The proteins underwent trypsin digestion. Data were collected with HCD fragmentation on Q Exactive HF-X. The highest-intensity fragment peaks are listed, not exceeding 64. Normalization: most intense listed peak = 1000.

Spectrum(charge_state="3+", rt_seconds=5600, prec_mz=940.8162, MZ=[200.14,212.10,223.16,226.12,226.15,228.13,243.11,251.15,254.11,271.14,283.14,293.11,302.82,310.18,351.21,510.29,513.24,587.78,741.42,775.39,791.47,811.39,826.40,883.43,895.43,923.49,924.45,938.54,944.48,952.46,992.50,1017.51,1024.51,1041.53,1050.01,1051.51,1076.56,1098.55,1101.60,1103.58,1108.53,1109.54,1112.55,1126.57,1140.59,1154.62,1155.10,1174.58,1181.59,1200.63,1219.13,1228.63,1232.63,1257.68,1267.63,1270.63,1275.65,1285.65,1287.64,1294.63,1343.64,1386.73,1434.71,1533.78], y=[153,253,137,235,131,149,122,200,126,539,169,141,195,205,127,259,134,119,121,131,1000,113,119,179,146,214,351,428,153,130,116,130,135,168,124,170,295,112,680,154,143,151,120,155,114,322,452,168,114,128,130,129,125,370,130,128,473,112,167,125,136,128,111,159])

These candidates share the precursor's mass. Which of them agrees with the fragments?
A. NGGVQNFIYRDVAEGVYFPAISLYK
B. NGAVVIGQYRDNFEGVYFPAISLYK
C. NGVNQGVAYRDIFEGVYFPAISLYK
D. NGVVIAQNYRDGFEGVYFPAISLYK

Answer: C
Matches (b and y ions) = 8 for A, 12 for B, 17 for C and 12 for D.

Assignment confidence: 99%
Labelled peaks: y7 at 791.47, y9 at 1101.60, b3 at 271.14, y22++ at 1275.65, y8 at 938.54, y11 at 1257.68, y20++ at 1154.62, y18++ at 1076.56, y4 at 510.29, y2 at 310.18, b10-H2O at 1041.53, b11 at 1174.58, b12 at 1287.64, y13 at 1533.78, int GVA at 228.13, b5 at 513.24, b12-NH3 at 1270.63, y12 at 1386.73, b3-NH3 at 254.11, int NQ at 243.11, b11++ at 587.78, b13 at 1434.71